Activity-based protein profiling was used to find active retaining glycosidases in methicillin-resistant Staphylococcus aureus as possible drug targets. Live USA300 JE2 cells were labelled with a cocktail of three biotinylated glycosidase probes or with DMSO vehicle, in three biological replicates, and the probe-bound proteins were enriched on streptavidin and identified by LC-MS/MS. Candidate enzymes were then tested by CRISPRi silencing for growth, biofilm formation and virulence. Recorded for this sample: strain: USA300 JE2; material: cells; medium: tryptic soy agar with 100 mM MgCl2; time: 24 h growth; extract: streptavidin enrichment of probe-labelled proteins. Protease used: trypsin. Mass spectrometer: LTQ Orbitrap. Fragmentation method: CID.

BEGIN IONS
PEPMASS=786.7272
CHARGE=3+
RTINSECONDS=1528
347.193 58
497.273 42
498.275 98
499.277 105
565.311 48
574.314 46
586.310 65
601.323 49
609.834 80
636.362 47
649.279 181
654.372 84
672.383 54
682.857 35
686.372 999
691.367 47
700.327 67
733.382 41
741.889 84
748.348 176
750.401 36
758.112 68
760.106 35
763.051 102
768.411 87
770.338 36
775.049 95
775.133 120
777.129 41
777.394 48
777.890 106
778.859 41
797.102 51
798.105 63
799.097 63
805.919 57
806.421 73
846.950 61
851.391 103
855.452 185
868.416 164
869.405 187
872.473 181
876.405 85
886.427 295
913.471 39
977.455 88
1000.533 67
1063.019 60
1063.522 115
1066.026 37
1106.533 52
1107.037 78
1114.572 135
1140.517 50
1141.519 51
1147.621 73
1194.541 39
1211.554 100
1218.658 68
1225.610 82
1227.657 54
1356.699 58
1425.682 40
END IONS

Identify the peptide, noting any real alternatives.
NLVIQHNNTIAYTQVDDNASK
Probability: 0.99
Other candidates: -

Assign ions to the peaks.
  565.311 b10-H2O(2+)
  574.314 b10(2+)
  601.323 b11-NH3(2+)
  609.834 b11(2+)
  649.279 y6
  682.857 b12-NH3(2+)
  691.367 b12(2+)
  733.382 b13-NH3(2+)
  741.889 b13(2+)
  748.348 y7
  805.919 b14(2+)
  806.421 b14(2+) M+1
  855.452 b15(2+)
  876.405 y8
  977.455 y9
  1063.019 b19(2+)
  1063.522 b19(2+) M+1
  1066.026 y19(2+)
  1106.533 b20(2+)
  1107.037 b20(2+) M+1
  1140.517 y10
  1141.519 y10 M+1
  1147.621 b10
  1211.554 y11
  1218.658 b11
  1425.682 y13

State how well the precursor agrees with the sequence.
Theoretical m/z 786.7277; mass error -0.6 ppm.

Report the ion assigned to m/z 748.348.
m/z: 748.348 | Ion: y7 | Description: the last 7 residues (VDDNASK), charge 1+